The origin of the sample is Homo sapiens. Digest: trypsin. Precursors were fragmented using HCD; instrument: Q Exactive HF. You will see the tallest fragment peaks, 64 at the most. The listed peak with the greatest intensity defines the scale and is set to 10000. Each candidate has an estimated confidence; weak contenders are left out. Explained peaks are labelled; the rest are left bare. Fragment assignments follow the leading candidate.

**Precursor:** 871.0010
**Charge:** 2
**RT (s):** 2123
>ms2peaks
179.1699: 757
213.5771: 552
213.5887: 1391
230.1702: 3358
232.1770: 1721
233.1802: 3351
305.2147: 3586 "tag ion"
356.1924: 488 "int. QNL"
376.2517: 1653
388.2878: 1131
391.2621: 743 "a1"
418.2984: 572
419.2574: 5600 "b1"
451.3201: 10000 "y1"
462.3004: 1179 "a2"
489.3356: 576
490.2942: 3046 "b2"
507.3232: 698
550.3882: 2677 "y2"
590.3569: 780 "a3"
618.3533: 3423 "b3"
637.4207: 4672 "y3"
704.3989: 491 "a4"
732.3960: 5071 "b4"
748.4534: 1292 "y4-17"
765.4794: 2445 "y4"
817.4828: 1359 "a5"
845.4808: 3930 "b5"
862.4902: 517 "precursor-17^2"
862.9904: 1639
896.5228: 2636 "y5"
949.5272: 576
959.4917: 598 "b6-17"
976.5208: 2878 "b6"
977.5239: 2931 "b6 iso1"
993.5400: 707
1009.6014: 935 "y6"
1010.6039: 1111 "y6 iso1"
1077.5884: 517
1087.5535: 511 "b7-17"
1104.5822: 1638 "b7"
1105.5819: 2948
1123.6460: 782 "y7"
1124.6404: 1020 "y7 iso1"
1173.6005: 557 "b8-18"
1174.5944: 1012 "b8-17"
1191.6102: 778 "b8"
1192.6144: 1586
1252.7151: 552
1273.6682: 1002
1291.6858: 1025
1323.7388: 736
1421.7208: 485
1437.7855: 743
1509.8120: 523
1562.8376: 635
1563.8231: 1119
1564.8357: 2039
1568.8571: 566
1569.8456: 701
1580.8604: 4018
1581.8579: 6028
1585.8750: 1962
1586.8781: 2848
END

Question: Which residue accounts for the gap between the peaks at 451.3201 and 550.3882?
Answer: For a gap of 99.0681, the match is valine (V), with residue mass 99.0684.

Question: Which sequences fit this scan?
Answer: [TMTpro]-NAQNLMQSVK[TMTpro] 99%

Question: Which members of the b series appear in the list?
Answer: b1, b2, b3, b4, b5, b6, b7 and b8.

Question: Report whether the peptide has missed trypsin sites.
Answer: Zero missed sites.

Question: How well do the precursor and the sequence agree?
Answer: The theoretical m/z is 870.9997, which gives an error of +1.4 ppm.